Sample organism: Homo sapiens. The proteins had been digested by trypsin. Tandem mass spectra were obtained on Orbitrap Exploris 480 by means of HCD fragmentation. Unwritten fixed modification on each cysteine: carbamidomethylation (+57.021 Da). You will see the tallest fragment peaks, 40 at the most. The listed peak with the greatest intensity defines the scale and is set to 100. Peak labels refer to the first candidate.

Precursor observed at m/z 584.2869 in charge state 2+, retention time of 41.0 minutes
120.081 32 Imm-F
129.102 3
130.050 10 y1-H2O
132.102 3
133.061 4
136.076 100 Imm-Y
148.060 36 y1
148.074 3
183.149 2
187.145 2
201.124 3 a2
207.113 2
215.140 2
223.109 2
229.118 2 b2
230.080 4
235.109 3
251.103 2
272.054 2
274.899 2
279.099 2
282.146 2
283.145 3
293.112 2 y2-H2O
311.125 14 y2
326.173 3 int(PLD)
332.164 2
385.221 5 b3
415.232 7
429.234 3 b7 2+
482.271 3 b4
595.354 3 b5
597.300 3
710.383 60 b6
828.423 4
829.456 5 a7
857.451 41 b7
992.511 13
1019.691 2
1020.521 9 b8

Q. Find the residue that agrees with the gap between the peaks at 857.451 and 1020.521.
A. For a gap of 163.070, the match is tyrosine (Y), with residue mass 163.063.

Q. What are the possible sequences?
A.
* LDRPLDFYE 0.99